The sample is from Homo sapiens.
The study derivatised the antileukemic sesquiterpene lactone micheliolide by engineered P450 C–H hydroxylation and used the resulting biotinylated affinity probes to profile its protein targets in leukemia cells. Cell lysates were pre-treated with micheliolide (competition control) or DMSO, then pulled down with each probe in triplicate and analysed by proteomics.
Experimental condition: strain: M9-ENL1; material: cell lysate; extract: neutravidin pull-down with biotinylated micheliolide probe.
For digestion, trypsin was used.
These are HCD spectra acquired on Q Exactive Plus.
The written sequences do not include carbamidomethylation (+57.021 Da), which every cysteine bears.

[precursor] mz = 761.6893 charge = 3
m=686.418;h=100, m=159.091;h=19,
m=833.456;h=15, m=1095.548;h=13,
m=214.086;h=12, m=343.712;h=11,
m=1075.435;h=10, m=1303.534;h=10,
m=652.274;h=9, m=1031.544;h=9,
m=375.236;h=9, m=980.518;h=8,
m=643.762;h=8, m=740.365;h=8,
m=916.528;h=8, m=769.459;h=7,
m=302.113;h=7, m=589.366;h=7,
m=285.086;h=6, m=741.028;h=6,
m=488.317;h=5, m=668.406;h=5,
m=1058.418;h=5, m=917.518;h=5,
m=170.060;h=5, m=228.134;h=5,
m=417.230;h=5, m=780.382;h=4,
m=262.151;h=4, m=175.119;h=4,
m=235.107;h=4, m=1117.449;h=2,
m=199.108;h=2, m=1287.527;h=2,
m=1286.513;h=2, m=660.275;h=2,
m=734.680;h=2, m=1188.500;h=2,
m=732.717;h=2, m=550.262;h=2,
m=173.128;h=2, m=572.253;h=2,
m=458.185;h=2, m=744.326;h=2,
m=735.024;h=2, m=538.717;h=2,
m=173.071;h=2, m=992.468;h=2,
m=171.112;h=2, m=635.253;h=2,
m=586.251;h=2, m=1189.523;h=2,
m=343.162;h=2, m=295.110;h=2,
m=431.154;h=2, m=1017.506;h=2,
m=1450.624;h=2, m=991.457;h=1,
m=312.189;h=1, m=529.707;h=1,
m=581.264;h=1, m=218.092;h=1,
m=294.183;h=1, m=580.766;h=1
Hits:
1) WDETKGEDNIDFM[+15.9949]PTILSR [confident]
Elemental formula: C99H151N25O35S
Calculated mass: 2282.0525 Da
Explained intensity: 79%
Protein: DNA replication licensing factor MCM5 (MCM5, P33992)
Residues: 495-513
Measured neutral mass: 2282.046 Da
Ion assignments:
159.091  W immonium
171.112  int. PT-CO
175.119  y1+
199.108  int. PT
228.134  int. NI
262.151  y2+
294.183  int. PTI-H2O
295.110  int. FM[+15.9949]
302.113  b2+
312.189  int. PTI
343.162  int. DNI
343.712  y6++
375.236  y3+
417.230  y7++
431.154  b3+
458.185  int. DNID
488.317  y4+
529.707  b9-NH3++
586.251  b10-NH3++
589.366  y5+
643.762  b11-NH3++
652.274  b11++
668.406  y6-H2O+
686.418  y6+
769.459  y7-CH4SO+
833.456  y7+
916.528  y8-CH4SO+
980.518  y8+
1031.544  y9-CH4SO+
1058.418  b9-NH3+
1075.435  b9+
1095.548  y9+
1188.500  b10+
1286.513  b11-NH3+
1287.527  b11-NH3+ M+1
1303.534  b11+
1450.624  b12+